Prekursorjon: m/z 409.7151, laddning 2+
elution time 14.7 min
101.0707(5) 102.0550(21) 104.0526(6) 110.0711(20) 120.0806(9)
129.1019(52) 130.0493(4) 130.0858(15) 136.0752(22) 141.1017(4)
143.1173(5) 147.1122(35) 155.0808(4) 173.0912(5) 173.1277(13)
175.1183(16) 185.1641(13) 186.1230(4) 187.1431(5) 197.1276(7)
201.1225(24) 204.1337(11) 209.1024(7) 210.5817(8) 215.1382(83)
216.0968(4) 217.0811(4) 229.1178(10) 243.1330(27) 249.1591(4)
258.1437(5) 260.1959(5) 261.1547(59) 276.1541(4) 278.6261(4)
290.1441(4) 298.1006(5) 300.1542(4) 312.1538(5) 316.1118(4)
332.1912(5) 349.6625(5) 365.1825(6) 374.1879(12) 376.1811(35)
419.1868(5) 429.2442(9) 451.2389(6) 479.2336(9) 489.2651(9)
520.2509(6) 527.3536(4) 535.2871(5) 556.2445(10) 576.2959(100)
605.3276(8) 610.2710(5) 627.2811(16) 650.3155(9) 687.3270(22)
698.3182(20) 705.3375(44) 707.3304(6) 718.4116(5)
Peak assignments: immonium E 102.0550 | y1-H2O 129.1019 | y1-NH3 130.0858 | y1 147.1122 | int(SL-CO) 173.1277 | y2-H2O 186.1230 | int(SL) 201.1225 | y2 204.1337 | a2 215.1382 | int(ES) 217.0811 | int(LD) 229.1178 | b2 243.1330 | y3 261.1547 | b3-H2O 312.1538 | y4 376.1811 | y5 489.2651 | y6 576.2959 | y7-H2O 687.3270 | y7 705.3375
Assignment: LESLDGGK (prob. 99%)
Mods: none | Elemental formula: C34H59N9O14 | Monoisotopic mass: 817.4181 Da | Precursor error: -3.1 ppm | Bonds covered: 7 of 7 | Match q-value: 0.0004

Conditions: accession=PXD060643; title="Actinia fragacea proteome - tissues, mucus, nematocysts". The sample derives from Actinia fragacea. Sample conditions: extract: SDT buffer protein extract, trypsin digest. enzyme=trypsin. Fragmentation: HCD; instrument: Q Exactive HF.